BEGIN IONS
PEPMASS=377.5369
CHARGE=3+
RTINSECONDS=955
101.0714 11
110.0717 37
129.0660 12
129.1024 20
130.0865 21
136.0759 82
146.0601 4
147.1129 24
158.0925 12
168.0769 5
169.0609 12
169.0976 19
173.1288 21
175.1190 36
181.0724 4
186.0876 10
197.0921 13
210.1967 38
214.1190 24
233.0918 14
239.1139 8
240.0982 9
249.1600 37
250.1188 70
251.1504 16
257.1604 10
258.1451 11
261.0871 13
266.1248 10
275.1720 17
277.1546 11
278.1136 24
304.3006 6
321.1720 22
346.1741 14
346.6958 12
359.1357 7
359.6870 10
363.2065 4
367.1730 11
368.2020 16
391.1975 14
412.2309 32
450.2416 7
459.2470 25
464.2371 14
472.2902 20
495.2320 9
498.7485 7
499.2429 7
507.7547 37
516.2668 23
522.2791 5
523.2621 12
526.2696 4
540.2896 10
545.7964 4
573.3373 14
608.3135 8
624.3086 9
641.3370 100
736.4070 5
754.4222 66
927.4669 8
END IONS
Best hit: VNYLTQHQK (confidence 0.99)
Mods: none; Theoretical neutral mass: 1129.5880 Da; Matched intensity: 68%; Backbone bonds with an ion: 8 of 8; Protein's organism: Homo sapiens; Precursor neutral mass: 1129.589 Da; Residues whose order the peaks leave open: none
Peak assignments: {"101.0714": "imm(Q)", "110.0717": "imm(H)", "129.1024": "y_1-H2O+", "130.0865": "y_1-NH3+", "136.0759": "imm(Y)", "147.1129": "y_1+", "197.0921": "b_2-NH3+", "214.1190": "b_2+", "249.1600": "int YL-CO", "250.1188": "int NY-CO", "257.1604": "y_2-H2O+", "258.1451": "y_2-NH3+", "266.1248": "int QH", "275.1720": "y_2+", "277.1546": "int YL", "278.1136": "int NY", "321.1720": "y_5++", "367.1730": "int TQH", "391.1975": "int NYL", "412.2309": "y_3+", "450.2416": "y_7-H2O++", "459.2470": "y_7++", "495.2320": "int TQHQ", "507.7547": "y_8-NH3++", "516.2668": "y_8++", "522.2791": "y_4-H2O+", "523.2621": "y_4-NH3+", "540.2896": "y_4+", "624.3086": "y_5-NH3+", "641.3370": "y_5+", "736.4070": "y_6-H2O+", "754.4222": "y_6+"}

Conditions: The sample material stems from Homo sapiens. Conditions of this sample: strain: U2OS; material: cells; method: Q Exactive HF; fraction: F3. Proteolysis: trypsin. Precursors were fragmented using HCD.